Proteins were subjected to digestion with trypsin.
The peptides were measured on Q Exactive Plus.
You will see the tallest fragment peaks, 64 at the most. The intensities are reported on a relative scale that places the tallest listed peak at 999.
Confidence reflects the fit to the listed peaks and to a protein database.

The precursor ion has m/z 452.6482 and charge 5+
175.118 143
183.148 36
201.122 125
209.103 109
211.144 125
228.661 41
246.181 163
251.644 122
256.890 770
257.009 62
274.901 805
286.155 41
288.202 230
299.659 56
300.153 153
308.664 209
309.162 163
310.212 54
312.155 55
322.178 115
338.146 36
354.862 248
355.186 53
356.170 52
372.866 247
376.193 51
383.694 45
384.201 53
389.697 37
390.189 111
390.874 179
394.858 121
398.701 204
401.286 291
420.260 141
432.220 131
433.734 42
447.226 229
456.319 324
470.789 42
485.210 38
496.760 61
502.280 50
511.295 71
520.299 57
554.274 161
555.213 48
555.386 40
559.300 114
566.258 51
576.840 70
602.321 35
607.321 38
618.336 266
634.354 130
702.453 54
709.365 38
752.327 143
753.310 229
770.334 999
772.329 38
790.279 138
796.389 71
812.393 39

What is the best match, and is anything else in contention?
KISNEHSPVDLEAHFVPLVK
Posterior probability: 99%

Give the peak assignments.
y(4) = 456.319; b(8)^2+ = 447.226; b(7)^2+ = 398.701; y(2) = 246.181; b(10)^2+ = 554.274; y(7)^2+ = 420.260; y(11)^2+ = 634.354; b(7)-NH3^2+ = 390.189; y(9)-H2O^2+ = 511.295; b(7) = 796.389; y(10)^2+ = 576.840; b(9)^2+ = 496.760; y(9)^2+ = 520.299; int. PVD = 312.155; int. VPL = 310.212; y(6) = 702.453; int. HFV = 384.201; b(6)^2+ = 355.186; int. AHF = 356.170; y(4)^2+ = 228.661; y(5) = 555.386; int. EAHF = 485.210; b(6) = 709.365; b(7)-H2O^2+ = 389.697; int. EAH = 338.146

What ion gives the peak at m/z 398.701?
The identity of the m/z 398.701 peak is b(7)^2+: the first 7 residues (KISNEHS), charge 2+.

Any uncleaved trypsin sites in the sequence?
1, C-terminal to K1.

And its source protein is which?
Ppp2r1b protein (ppp2r1b.S, Q7ZYM9), residues 114 to 133; it is shared, with other genes numbering 1.

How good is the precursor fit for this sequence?
The m/z should be 452.6485 in theory, so the error is -0.6 ppm.